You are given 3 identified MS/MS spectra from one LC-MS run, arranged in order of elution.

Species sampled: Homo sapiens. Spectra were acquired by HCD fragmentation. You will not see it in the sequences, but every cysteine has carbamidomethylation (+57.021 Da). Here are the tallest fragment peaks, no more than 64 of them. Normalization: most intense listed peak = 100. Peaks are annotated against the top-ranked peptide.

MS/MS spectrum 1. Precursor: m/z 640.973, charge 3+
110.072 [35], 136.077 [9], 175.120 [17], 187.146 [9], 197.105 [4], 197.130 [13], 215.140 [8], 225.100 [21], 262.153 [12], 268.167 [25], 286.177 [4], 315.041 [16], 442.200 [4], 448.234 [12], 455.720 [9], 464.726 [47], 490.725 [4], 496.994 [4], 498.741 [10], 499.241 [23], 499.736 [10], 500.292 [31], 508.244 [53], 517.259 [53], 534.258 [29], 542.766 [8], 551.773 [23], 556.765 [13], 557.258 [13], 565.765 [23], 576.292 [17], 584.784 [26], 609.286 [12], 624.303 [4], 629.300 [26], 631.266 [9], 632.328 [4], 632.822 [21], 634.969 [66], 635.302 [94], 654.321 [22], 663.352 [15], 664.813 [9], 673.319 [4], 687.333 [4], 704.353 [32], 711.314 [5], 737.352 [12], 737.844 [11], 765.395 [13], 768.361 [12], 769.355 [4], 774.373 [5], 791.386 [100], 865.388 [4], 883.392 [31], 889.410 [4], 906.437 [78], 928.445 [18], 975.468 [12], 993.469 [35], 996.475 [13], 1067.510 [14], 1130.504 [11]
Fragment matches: y1 at 175.120; y2 at 262.153; y3 at 448.234; y4 at 576.292; y5 at 704.353; y6 at 791.386; y7 at 928.445; y7(2+) at 464.726; y8(2+) at 508.244; y9 at 1130.504; y11(2+) at 711.314; b4 at 500.292; b5 at 663.352; b7 at 906.437; b8 at 993.469; b9(2+) at 565.765; b10(2+) at 609.286; b11(2+) at 673.319; b12(2+) at 737.352; y7-18(2+) at 455.720; y8-18(2+) at 499.241; b7-17 at 889.410; b8-18 at 975.468; b9-18(2+) at 556.765; b9-17(2+) at 557.258; b14-17(2+) at 865.388; prec-18(3+) at 634.969; prec-17(3+) at 635.302; int(SH-28) at 197.105; int(SH) at 225.100; int(LEYQ) at 534.258; immonium H at 110.072; immonium Y at 136.077
Ranking:
1) RTLEYQDSHSQQWSR (99%)
Mods: none | Measured neutral mass: 1919.897 Da | Residues whose order the peaks leave open: R1-E4
Further peaks fit a co-eluting peptide: LTAIDNHPMNR (2+), giving b2 at 215.140; b3 at 286.177; y4 at 517.259; y5 at 654.321; b7 at 765.395; y6 at 768.361; y7 at 883.392; y8 at 996.475; y9 at 1067.510

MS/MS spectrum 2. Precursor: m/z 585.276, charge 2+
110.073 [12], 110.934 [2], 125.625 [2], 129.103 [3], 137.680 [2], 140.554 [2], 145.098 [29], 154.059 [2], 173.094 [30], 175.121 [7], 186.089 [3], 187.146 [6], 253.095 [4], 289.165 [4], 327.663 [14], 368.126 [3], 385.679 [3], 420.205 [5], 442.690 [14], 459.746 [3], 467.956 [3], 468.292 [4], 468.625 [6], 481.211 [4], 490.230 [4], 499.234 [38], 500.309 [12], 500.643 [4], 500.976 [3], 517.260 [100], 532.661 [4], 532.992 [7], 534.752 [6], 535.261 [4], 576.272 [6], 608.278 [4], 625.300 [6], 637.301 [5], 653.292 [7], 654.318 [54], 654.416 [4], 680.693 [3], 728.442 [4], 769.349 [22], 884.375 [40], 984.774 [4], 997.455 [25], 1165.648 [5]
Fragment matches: y1 at 175.121; y2 at 289.165; y3 at 420.205; y4 at 517.260; y5 at 654.318; y5(2+) at 327.663; y6 at 769.349; y7 at 884.375; y7(2+) at 442.690; y8 at 997.455; y8(2+) at 499.234; y9(2+) at 534.752; b2 at 173.094; b6 at 653.292; y8-18(2+) at 490.230; a2 at 145.098; a6 at 625.300; prec-18(2+) at 576.272; int(N[+0.9840]H) at 253.095; int(DN[+0.9840]H) at 368.126; int(IDN[+0.9840]H) at 481.211; immonium H at 110.073
Ranking:
1) TAIDN[+0.9840]HPMNR (99%)
Mods: deamidation on N5 | Measured neutral mass: 1168.537 Da | Residues whose order the peaks leave open: none

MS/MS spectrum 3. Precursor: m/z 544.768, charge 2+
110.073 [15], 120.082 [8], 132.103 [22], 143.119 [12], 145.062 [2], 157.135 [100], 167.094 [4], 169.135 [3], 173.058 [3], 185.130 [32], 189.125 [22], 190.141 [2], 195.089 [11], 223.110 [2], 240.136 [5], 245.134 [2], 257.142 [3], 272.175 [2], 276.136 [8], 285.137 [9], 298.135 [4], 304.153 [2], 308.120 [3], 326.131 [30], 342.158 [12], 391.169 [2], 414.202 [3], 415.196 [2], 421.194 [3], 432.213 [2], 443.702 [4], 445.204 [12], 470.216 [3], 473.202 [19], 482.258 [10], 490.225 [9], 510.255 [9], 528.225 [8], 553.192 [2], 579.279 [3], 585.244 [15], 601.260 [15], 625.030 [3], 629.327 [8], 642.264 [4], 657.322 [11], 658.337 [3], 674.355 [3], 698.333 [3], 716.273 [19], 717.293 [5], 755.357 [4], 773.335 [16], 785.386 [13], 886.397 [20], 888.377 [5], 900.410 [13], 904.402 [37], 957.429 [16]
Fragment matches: y1 at 132.103; y2 at 189.125; y3 at 304.153; y4 at 432.213; y5 at 579.279; y8 at 904.402; b2 at 185.130; b5 at 510.255; b6 at 657.322; b7 at 785.386; b8 at 900.410; b9 at 957.429; y4-18 at 414.202; y6-18 at 698.333; y7-18 at 755.357; y8-18 at 886.397; y8-18(2+) at 443.702; b9-18(2+) at 470.216; a2 at 157.135; a5 at 482.258; a6 at 629.327; int(DG-28) at 145.062; int(GH-28) at 167.094; int(DG) at 173.058; int(GH) at 195.089; int(LM) at 245.134; int(HF-28) at 257.142; int(FQ) at 276.136; int(HF) at 285.137; int(MGH) at 326.131; int(GHF) at 342.158; int(MGHF) at 473.202; int(HFQD) at 528.225; immonium H at 110.073; immonium F at 120.082
Ranking:
1) ALMGHFQDGL (99%)
Mods: none | Measured neutral mass: 1087.521 Da | Residues whose order the peaks leave open: A1-L2, M3-H5